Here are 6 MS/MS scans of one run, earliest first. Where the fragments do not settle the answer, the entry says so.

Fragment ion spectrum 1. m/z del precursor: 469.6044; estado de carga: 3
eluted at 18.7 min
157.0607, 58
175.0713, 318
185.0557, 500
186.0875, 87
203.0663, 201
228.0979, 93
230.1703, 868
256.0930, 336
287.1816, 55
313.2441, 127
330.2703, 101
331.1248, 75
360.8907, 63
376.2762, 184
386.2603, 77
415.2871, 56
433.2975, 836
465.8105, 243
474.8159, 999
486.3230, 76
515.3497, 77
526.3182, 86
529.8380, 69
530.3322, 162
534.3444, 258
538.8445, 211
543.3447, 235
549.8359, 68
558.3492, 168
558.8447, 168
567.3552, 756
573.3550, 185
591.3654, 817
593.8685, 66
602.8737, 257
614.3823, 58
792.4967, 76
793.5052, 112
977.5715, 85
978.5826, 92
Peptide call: DSAGQK[+229.1629]GTGK[+229.1629] (99%)
Modifications: a TMT 6/10/11-plex tag on K6 and a TMT 6/10/11-plex tag on K10
Molecular formula: C53[13C]8H105N15[15N]2O20
Calculated mass: 1405.7931 Da
Error: -1.2 ppm
Assignments:
157.0607, 58 (?)
175.0713, 318 (a2)
185.0557, 500 (b2-H2O)
186.0875, 87 (GQ internal)
203.0663, 201 (b2)
228.0979, 93 (?)
230.1703, 868 (whole tag)
256.0930, 336 (b3-H2O)
287.1816, 55 (y4-H2O(2+))
313.2441, 127 (?)
330.2703, 101 (?)
331.1248, 75 (b4)
360.8907, 63 (?)
376.2762, 184 (y1)
386.2603, 77 (?)
415.2871, 56 (y2-H2O)
433.2975, 836 (y2)
465.8105, 243 (y5-H2O(2+))
474.8159, 999 (y5(2+))
486.3230, 76 (QK[+229.1629] internal)
515.3497, 77 (?)
526.3182, 86 (?)
529.8380, 69 (y6-H2O(2+))
530.3322, 162 (y6-NH3(2+))
534.3444, 258 (y3)
538.8445, 211 (y6(2+))
543.3447, 235 (GQK[+229.1629] internal)
549.8359, 68 (?)
558.3492, 168 (y7-H2O(2+))
558.8447, 168 (y7-NH3(2+))
567.3552, 756 (y7(2+))
573.3550, 185 (y4-H2O)
591.3654, 817 (y4)
593.8685, 66 (y8-H2O(2+))
602.8737, 257 (y8(2+))
614.3823, 58 (AGQK[+229.1629] internal)
792.4967, 76 (?)
793.5052, 112 (?)
977.5715, 85 (?)
978.5826, 92 (?)

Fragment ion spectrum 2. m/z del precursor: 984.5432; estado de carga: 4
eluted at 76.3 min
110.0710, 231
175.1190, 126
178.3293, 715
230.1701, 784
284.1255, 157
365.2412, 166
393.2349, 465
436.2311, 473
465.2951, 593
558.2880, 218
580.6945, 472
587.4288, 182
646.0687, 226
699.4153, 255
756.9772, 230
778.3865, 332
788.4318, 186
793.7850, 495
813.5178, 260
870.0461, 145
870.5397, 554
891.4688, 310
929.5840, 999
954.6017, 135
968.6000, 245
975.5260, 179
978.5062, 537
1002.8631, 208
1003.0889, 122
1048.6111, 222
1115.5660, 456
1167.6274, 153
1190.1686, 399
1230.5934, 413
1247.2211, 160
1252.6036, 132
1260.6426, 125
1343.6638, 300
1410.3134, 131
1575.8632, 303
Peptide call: [+229.1629]-K[+229.1629]LGGDPEK[+229.1629]INPVC[+57.0215]PADLVIDHSIQVDFNR selected as M+1 (99%)
Modifications: a TMT 6/10/11-plex tag on the N-terminus, a TMT 6/10/11-plex tag on K1, a TMT 6/10/11-plex tag on K8 and carbamidomethylation on C13
Molecular formula: C166[13C]12H288N43[15N]3O51S
Calculated mass: 3933.1391 Da
Assignments:
110.0710, 231 (immonium H)
175.1190, 126 (y1)
178.3293, 715 (?)
230.1701, 784 (whole tag)
284.1255, 157 (PAD internal)
365.2412, 166 (?)
393.2349, 465 (?)
436.2311, 473 (y3)
465.2951, 593 (b5(2+))
558.2880, 218 (y9(2+))
580.6945, 472 (b10(3+))
587.4288, 182 (b1)
646.0687, 226 (b12(3+))
699.4153, 255 (b13(3+))
756.9772, 230 (b8(2+))
778.3865, 332 (y6)
788.4318, 186 (?)
793.7850, 495 (b16(3+))
813.5178, 260 (b9(2+))
870.0461, 145 (?)
870.5397, 554 (b10(2+))
891.4688, 310 (y7)
929.5840, 999 (b5)
954.6017, 135 (?)
968.6000, 245 (b12(2+))
975.5260, 179 (?)
978.5062, 537 (y8)
1002.8631, 208 (?)
1003.0889, 122 (?)
1048.6111, 222 (b13(2+))
1115.5660, 456 (y9)
1167.6274, 153 (?)
1190.1686, 399 (b16(2+))
1230.5934, 413 (y10)
1247.2211, 160 (?)
1252.6036, 132 (?)
1260.6426, 125 (?)
1343.6638, 300 (y11)
1410.3134, 131 (b20(2+))
1575.8632, 303 (?)

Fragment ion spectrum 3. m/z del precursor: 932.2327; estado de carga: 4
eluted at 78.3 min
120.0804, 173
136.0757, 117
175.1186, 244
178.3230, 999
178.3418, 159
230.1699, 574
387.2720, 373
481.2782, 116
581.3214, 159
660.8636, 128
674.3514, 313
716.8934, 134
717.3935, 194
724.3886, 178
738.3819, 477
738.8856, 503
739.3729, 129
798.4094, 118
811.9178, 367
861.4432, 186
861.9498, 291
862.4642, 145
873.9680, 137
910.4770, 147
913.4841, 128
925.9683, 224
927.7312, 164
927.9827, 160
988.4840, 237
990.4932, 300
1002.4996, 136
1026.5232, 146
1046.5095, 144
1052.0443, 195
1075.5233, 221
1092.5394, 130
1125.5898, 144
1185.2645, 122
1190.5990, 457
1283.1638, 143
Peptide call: [+229.1629]-MNK[+229.1629]EAEGEQFVEEALEK[+229.1629]SPC[+57.0215]QTDVLR selected as M+1 (99%)
Modifications: a TMT 6/10/11-plex tag on the N-terminus, a TMT 6/10/11-plex tag on K3, a TMT 6/10/11-plex tag on K17 and carbamidomethylation on C20
Molecular formula: C151[13C]12H265N38[15N]3O53S2
Calculated mass: 3723.9056 Da
Assignments:
120.0804, 173 (immonium F)
136.0757, 117 (?)
175.1186, 244 (y1)
178.3230, 999 (?)
178.3418, 159 (?)
230.1699, 574 (whole tag)
387.2720, 373 (y3)
481.2782, 116 (b4(2+))
581.3214, 159 (b6(2+))
660.8636, 128 (?)
674.3514, 313 (b8(2+))
716.8934, 134 (y10(2+))
717.3935, 194 (y10(2+) 13C)
724.3886, 178 (?)
738.3819, 477 (b9(2+))
738.8856, 503 (b9(2+) 13C)
739.3729, 129 (?)
798.4094, 118 (?)
811.9178, 367 (b10(2+))
861.4432, 186 (b11(2+))
861.9498, 291 (b11(2+) 13C)
862.4642, 145 (?)
873.9680, 137 (?)
910.4770, 147 (?)
913.4841, 128 (?)
925.9683, 224 (b12(2+))
927.7312, 164 (prec-NH3(4+))
927.9827, 160 (prec-NH3(4+) 13C)
988.4840, 237 (y8)
990.4932, 300 (b13(2+))
1002.4996, 136 (y15(2+))
1026.5232, 146 (?)
1046.5095, 144 (?)
1052.0443, 195 (y16(2+))
1075.5233, 221 (y9)
1092.5394, 130 (?)
1125.5898, 144 (y17(2+))
1185.2645, 122 (?)
1190.5990, 457 (?)
1283.1638, 143 (?)

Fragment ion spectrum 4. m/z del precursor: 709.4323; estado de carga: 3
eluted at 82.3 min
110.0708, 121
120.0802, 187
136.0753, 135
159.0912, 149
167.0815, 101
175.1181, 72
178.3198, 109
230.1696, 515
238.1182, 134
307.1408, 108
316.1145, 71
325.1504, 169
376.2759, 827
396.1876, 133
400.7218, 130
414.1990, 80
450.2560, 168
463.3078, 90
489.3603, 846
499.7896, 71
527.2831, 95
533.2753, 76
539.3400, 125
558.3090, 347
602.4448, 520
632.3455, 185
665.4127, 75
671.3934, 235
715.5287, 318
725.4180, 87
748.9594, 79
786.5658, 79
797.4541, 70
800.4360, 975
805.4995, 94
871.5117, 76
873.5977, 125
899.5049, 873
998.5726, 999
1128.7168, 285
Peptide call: [+229.1629]-Q[+0.9840]AQIEVVPSASALIIK[+229.1629] (55%); else [+229.1629]-QAQ[+0.9840]IEVVPSASALIIK[+229.1629] (45%)
Too few site-determining ions to place the modification firmly.
Assignments (top candidate):
110.0708, 121 (?)
120.0802, 187 (?)
136.0753, 135 (?)
159.0912, 149 (?)
167.0815, 101 (?)
175.1181, 72 (?)
178.3198, 109 (?)
230.1696, 515 (whole tag)
238.1182, 134 (?)
307.1408, 108 (?)
316.1145, 71 (?)
325.1504, 169 (?)
376.2759, 827 (y1)
396.1876, 133 (?)
400.7218, 130 (?)
414.1990, 80 (PSASA internal)
450.2560, 168 (?)
463.3078, 90 (?)
489.3603, 846 (y2)
499.7896, 71 (?)
527.2831, 95 (PSASAL internal)
533.2753, 76 (?)
539.3400, 125 (?)
558.3090, 347 (b3)
602.4448, 520 (y3)
632.3455, 185 (?)
665.4127, 75 (?)
671.3934, 235 (b4)
715.5287, 318 (y4)
725.4180, 87 (?)
748.9594, 79 (?)
786.5658, 79 (y5)
797.4541, 70 (?)
800.4360, 975 (b5)
805.4995, 94 (?)
871.5117, 76 (a6)
873.5977, 125 (y6)
899.5049, 873 (b6)
998.5726, 999 (b7)
1128.7168, 285 (y9)

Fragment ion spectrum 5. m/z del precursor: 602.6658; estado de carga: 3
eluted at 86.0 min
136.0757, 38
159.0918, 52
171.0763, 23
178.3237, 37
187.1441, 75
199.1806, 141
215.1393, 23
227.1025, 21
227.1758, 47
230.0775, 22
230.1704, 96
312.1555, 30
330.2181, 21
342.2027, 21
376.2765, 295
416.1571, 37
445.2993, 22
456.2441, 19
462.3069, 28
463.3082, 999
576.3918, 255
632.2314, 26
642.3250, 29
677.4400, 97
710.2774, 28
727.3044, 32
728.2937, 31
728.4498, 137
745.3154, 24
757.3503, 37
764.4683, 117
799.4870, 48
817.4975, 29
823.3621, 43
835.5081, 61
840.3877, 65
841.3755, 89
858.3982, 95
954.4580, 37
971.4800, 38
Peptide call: LLDNWDTLASTLSK[+229.1629] (99%)
Modifications: a TMT 6/10/11-plex tag on K14
Molecular formula: C78[13C]4H133N18[15N]O26
Calculated mass: 1804.9774 Da
Error: -1.0 ppm
Assignments:
136.0757, 38 (?)
159.0918, 52 (immonium W)
171.0763, 23 (?)
178.3237, 37 (?)
187.1441, 75 (TL-CO internal)
199.1806, 141 (a2)
215.1393, 23 (TL internal)
227.1025, 21 (?)
227.1758, 47 (b2)
230.0775, 22 (DN internal)
230.1704, 96 (whole tag)
312.1555, 30 (?)
330.2181, 21 (y4-H2O(2+))
342.2027, 21 (b3)
376.2765, 295 (y1)
416.1571, 37 (DNW internal)
445.2993, 22 (y2-H2O)
456.2441, 19 (b4)
462.3069, 28 (?)
463.3082, 999 (y2)
576.3918, 255 (y3)
632.2314, 26 (?)
642.3250, 29 (b5)
677.4400, 97 (y4)
710.2774, 28 (?)
727.3044, 32 (?)
728.2937, 31 (?)
728.4498, 137 (?)
745.3154, 24 (?)
757.3503, 37 (b6)
764.4683, 117 (y5)
799.4870, 48 (?)
817.4975, 29 (y6-H2O)
823.3621, 43 (?)
835.5081, 61 (y6)
840.3877, 65 (b7-H2O)
841.3755, 89 (b7-NH3)
858.3982, 95 (b7)
954.4580, 37 (b8-NH3)
971.4800, 38 (b8)

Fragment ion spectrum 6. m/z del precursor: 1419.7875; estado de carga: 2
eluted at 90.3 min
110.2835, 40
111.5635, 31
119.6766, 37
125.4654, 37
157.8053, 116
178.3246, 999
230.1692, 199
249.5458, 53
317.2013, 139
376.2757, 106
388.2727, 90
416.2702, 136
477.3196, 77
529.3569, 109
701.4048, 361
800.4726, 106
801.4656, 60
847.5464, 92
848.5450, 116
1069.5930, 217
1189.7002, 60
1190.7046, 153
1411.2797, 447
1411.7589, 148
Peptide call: [+229.1629]-SVLGDVGITEVFSDRADLSGITK[+229.1629] selected as M+1 (90%)
Modifications: a TMT 6/10/11-plex tag on the N-terminus and a TMT 6/10/11-plex tag on K23
Molecular formula: C119[13C]8H211N29[15N]2O41
Calculated mass: 2836.5588 Da
Assignments:
110.2835, 40 (?)
111.5635, 31 (?)
119.6766, 37 (?)
125.4654, 37 (?)
157.8053, 116 (?)
178.3246, 999 (?)
230.1692, 199 (whole tag)
249.5458, 53 (?)
317.2013, 139 (b1)
376.2757, 106 (y1)
388.2727, 90 (a2)
416.2702, 136 (b2)
477.3196, 77 (y2)
529.3569, 109 (b3)
701.4048, 361 (b5)
800.4726, 106 (b6)
801.4656, 60 (?)
847.5464, 92 (y6)
848.5450, 116 (y6 13C)
1069.5930, 217 (?)
1189.7002, 60 (y9)
1190.7046, 153 (y9 13C)
1411.2797, 447 (?)
1411.7589, 148 (?)

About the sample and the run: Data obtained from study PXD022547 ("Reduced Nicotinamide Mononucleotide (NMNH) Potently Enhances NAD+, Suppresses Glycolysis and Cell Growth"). The sample material stems from Homo sapiens. Sample details: material: cultured cells. The protease used was trypsin. Acquisition: HCD on Orbitrap Fusion Lumos.